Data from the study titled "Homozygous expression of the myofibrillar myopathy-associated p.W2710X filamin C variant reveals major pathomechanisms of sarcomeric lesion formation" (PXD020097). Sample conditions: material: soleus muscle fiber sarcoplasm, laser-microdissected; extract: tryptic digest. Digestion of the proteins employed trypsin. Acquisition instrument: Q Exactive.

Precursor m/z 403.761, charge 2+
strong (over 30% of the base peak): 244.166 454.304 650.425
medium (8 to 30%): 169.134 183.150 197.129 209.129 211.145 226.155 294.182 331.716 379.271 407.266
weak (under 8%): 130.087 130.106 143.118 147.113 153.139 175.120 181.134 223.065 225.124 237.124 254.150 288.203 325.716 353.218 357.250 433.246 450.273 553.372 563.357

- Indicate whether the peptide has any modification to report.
  Yes, as follows: carbamidomethylation on the N-terminus.

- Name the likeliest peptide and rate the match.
  [+57.0215]-VPVPIPK
ID confidence: 90%

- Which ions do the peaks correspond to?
  130.09 [y1-NH3] | 147.11 [y1] | 169.13 [internal-PV-CO] | 183.15 [internal-PI-CO] | 197.13 [internal-PV] | 211.15 [internal-PI] | 226.16 [a2] | 244.17 [y2] | 254.15 [b2] | 294.18 [internal-PVP] | 325.72 [y6^2+] | 353.22 [b3] | 357.25 [y3] | 407.27 [internal-PVPI] | 450.27 [b4] | 454.30 [y4] | 553.37 [y5] | 563.36 [b5] | 650.43 [y6]

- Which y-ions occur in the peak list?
  y1, y2, y3, y4, y5 and y6.

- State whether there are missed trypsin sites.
  No missed sites.

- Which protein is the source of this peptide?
  Titin (Ttn, A2ASS6), residues 10187 to 10193.

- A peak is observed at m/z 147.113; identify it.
  You are looking at y1 at m/z 147.113, which corresponds to the last residue (K), charge 1+.